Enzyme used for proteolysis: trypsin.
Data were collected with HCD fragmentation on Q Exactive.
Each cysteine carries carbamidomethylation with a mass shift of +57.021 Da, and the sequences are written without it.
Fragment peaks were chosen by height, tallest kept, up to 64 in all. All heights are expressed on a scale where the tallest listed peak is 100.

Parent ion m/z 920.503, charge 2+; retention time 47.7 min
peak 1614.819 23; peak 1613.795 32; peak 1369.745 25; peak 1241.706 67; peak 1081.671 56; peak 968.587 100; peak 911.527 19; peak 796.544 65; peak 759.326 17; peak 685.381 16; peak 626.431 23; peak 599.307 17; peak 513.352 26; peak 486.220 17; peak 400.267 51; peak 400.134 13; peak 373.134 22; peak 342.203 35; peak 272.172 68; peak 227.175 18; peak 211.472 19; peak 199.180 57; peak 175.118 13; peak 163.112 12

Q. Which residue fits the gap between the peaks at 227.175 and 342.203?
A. The step is 115.028; aspartate (D) has residue mass 115.027 and matches it.

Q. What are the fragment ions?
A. y1+ 175.118 | a2+ 199.180 | b2+ 227.175 | y2+ 272.172 | b3+ 342.203 | int DEQ 373.134 | y3+ 400.267 | int IDEQ 486.220 | y4+ 513.352 | b5+ 599.307 | y5+ 626.431 | y12++ 685.381 | b6+ 759.326 | y7+ 796.544 | y9+ 968.587 | y10+ 1081.671 | y11+ 1241.706 | y12+ 1369.745

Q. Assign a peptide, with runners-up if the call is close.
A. IIDEQCIGDGLLLKPR
Probability correct: 99%

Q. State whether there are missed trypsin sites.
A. The peptide contains none.

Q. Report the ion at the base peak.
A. The identity of the m/z 968.587 peak is y9+: the last 9 residues (GDGLLLKPR), charge 1+.